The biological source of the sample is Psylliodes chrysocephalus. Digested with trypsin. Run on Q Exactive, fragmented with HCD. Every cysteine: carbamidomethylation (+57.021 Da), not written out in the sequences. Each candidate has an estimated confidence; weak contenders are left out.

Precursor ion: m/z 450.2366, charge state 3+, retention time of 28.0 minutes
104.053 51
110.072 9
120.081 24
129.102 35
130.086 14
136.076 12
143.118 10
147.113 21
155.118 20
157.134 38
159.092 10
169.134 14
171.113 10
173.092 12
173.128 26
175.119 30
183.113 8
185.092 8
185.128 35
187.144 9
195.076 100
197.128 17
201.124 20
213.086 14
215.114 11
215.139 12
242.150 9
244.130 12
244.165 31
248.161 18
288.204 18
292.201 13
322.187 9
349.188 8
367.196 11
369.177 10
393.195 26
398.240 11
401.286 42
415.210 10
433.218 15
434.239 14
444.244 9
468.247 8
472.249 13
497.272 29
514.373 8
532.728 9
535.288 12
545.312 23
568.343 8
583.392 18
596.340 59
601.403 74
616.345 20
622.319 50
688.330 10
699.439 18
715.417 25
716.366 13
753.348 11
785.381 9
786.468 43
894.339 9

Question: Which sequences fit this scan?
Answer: KPVGDVMSTWTK, probability 0.99

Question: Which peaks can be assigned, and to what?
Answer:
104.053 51 imm(M)
110.072 9 ?
120.081 24 ?
129.102 35 y1-H2O
130.086 14 y1-NH3
136.076 12 ?
143.118 10 ?
147.113 21 y1
155.118 20 ?
157.134 38 ?
159.092 10 imm(W)
169.134 14 ?
171.113 10 ?
173.092 12 ?
173.128 26 ?
175.119 30 ?
183.113 8 b4-NH3^2
185.092 8 ?
185.128 35 ?
187.144 9 ?
195.076 100 ?
197.128 17 ?
201.124 20 ?
213.086 14 ?
215.114 11 ?
215.139 12 ?
242.150 9 ?
244.130 12 ?
244.165 31 ?
248.161 18 y2
288.204 18 ?
292.201 13 ?
322.187 9 ?
349.188 8 ?
367.196 11 ?
369.177 10 internal-PVGD
393.195 26 ?
398.240 11 ?
401.286 42 ?
415.210 10 ?
433.218 15 ?
434.239 14 y3
444.244 9 ?
468.247 8 internal-PVGDV
472.249 13 ?
497.272 29 b5
514.373 8 ?
532.728 9 ?
535.288 12 y4
545.312 23 ?
568.343 8 a6
583.392 18 ?
596.340 59 b6
601.403 74 ?
616.345 20 ?
622.319 50 y5
688.330 10 ?
699.439 18 ?
715.417 25 ?
716.366 13 ?
753.348 11 ?
785.381 9 ?
786.468 43 ?
894.339 9 ?

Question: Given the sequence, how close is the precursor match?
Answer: Calc. m/z 450.2358, error +1.7 ppm.

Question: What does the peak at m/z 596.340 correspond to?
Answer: The peak at m/z 596.340 is assigned to b6, which represents the first 6 residues (KPVGDV), charge 1+.

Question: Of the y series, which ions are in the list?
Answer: y1, y2, y3, y4 and y5.